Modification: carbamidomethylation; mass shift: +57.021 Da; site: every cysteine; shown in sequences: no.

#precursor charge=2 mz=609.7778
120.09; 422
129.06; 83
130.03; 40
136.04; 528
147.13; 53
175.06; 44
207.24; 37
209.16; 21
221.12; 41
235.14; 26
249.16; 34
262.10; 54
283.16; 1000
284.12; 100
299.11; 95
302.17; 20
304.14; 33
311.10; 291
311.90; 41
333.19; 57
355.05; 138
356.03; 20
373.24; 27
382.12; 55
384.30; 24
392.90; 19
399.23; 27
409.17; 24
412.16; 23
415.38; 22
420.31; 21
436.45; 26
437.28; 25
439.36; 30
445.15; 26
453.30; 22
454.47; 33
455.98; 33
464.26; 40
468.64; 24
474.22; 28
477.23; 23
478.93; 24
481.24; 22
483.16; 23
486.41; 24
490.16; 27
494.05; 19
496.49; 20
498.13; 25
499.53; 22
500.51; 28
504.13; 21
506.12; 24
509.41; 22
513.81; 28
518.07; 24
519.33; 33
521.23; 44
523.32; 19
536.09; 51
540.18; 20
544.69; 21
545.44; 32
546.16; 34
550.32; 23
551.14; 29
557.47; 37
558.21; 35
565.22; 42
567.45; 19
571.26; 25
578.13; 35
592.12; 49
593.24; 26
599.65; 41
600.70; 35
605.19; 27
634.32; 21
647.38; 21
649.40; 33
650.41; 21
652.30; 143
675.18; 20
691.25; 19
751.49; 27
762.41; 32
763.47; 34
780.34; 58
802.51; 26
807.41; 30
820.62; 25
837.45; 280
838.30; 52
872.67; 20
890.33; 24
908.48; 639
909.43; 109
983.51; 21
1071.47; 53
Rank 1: FYAGQSTMADK
Est. probability: 0.99
Error: +1.9 ppm
Backbone bonds with an ion: 10 of 10
Measured neutral mass: 1217.541 Da
Order not fixed by the main ion series: none
Marked peaks: [(129.06, "y1-H2O"), (136.04, "immonium Y"), (147.13, "y1"), (262.10, "y2"), (283.16, "a2"), (311.10, "b2"), (333.19, "y3"), (382.12, "b3"), (464.26, "y4"), (550.32, "b5-NH3"), (565.22, "y5"), (634.32, "y6-H2O"), (652.30, "y6"), (762.41, "y7-H2O"), (780.34, "y7"), (837.45, "y8"), (838.30, "y8 iso1"), (908.48, "y9"), (909.43, "y9 iso1"), (1071.47, "y10")]

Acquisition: The study covers Rhizobium sp. Leaf68 and Sphingomonas sp. Leaf257. Proteins were cut into peptides with trypsin. Acquisition: HCD on Orbitrap Fusion. Fragments were measured at unit resolution, so match them within 0.5 m/z.